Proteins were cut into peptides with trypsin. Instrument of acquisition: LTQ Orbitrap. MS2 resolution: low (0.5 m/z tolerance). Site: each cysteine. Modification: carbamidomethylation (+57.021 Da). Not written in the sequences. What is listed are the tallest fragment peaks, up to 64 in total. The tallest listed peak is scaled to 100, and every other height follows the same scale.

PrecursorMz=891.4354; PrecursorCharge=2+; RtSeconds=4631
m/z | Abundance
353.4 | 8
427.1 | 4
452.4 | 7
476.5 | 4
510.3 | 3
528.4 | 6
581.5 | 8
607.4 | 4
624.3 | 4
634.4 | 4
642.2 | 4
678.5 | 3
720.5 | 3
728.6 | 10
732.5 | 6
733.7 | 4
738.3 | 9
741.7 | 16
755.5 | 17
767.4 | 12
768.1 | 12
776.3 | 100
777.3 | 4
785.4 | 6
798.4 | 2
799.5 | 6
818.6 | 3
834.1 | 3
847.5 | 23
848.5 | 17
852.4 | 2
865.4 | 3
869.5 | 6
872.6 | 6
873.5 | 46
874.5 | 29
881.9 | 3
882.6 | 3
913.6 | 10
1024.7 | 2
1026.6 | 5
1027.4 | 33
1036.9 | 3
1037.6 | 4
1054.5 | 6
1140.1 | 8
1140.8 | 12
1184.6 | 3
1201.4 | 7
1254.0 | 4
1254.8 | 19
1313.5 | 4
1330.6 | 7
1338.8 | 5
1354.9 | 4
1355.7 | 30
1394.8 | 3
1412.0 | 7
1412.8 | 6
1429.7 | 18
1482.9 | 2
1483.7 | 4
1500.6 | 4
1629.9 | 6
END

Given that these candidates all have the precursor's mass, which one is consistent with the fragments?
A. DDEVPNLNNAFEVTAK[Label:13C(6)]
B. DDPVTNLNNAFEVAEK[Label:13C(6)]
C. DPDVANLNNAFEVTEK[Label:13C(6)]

Answer B: DDPVTNLNNAFEVAEK[Label:13C(6)]. Matching the b and y ions to the spectrum gives 3 for A, 24 for B and 8 for C.

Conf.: 0.99
Labelled peaks:
776.3 y14++
1027.4 y9
1355.7 y12
1254.8 y11
1429.7 b13
755.5 b7
1140.8 y10
913.6 y8
728.6 y6
738.3 b7-NH3
353.4 y3
581.5 y5
452.4 y4
1330.6 b12
1629.9 b15
528.4 b5
1054.5 b10
869.5 b8
799.5 y7
1026.6 a10
1338.8 y12-NH3
1037.6 b10-NH3
427.1 b4
1500.6 b14
624.3 b6-H2O
1483.7 b14-NH3
510.3 b5-H2O
834.1 y15++
1184.6 b11-NH3
678.5 y12++
1482.9 b14-H2O
852.4 b8-NH3